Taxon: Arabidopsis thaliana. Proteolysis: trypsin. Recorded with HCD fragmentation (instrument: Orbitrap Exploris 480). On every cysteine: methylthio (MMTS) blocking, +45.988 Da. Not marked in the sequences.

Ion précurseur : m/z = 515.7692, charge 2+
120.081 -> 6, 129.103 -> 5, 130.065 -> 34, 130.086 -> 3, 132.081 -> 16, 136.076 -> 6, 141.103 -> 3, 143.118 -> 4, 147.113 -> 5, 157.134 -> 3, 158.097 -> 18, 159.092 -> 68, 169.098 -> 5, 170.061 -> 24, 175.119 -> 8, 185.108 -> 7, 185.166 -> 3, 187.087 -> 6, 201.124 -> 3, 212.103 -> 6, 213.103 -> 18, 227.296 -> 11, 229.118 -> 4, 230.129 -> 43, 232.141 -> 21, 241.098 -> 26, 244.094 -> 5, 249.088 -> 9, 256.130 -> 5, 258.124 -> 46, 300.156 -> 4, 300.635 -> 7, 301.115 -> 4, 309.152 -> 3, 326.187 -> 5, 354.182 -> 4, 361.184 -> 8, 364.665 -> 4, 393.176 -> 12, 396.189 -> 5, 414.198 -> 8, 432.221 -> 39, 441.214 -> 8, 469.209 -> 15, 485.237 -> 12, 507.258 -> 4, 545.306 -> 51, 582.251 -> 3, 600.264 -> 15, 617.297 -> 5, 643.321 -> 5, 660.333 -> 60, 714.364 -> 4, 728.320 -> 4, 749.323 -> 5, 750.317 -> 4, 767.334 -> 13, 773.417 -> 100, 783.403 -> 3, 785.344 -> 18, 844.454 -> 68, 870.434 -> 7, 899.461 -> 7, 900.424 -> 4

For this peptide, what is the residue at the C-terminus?
Arginine (R)

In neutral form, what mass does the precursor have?
1029.524 Da, found by subtracting 1.00728 from the m/z and multiplying the difference by 2.

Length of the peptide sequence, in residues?
Peptide length = 9 residues.

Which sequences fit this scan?
WALDIAEGR (99%)

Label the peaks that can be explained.
773.42 = y7 | 844.45 = y8 | 159.09 = W immonium | 660.33 = y6 | 545.31 = y5 | 258.12 = b2 | 230.13 = a2 | 432.22 = y4 | 232.14 = y2 | 361.18 = y3 | 175.12 = y1 | 507.26 = parent-NH3++ | 229.12 = internal LD | 300.16 = internal ALD | 201.12 = internal LD-CO

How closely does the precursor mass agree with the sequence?
Calculation gives m/z 515.7694, hence an error of -0.5 ppm.

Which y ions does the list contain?
y1, y2, y3, y4, y5, y6, y7 and y8.

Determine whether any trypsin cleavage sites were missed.
The peptide contains none.

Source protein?
Peroxisomal fatty acid beta-oxidation multifunctional protein AIM1 (AIM1, Q9ZPI6), residues 197 to 205; number of other genes with the same peptide: 1.